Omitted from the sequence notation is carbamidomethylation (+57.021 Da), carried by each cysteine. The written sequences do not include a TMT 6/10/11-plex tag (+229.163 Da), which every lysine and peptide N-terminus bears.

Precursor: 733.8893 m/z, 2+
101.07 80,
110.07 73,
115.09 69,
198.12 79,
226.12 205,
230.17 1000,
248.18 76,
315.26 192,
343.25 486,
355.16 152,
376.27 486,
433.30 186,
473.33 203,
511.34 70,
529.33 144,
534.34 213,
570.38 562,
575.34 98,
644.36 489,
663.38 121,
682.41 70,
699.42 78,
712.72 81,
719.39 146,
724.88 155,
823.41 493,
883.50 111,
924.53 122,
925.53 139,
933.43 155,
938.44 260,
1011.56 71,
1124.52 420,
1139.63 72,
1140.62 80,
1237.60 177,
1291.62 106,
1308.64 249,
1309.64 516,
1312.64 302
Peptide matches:
1. LWDCETGK	99%
Modifications: only the fixed ones | Formula: C59[13C]8H105N13[15N]2O19S | Share of listed intensity explained: 55% | Backbone bonds with an ion: 7 of 7 | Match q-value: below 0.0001 | Protein: Eukaryotic translation initiation factor 3 subunit I (EIF3I, A0ABI8ALP4) | Taxon: Felis catus
Identified fragments: 230.17 (tag ion), 315.26 (a1), 343.25 (b1), 376.27 (y1), 433.30 (y2), 529.33 (b2), 534.34 (y3), 644.36 (b3), 663.38 (y4), 724.88 (parent-H2O++), 823.41 (y5), 933.43 (b5), 938.44 (y6), 1124.52 (y7)
Further peaks fit a co-eluting peptide: M[Oxidation]VVSGLDGAQAPQEPPK, charge 3, m/z 733.40; its peaks: 473.33 (y2), 570.38 (y3), 575.34 (b3), 699.42 (y4), 719.39 (b5), 924.53 (y6)

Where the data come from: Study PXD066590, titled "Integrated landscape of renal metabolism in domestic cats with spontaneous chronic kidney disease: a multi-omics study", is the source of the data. The sample derives from Felis catus. The sample: material: kidney cortex. Protease for the digest: trypsin. What were the spectra measured on? Orbitrap Fusion Lumos.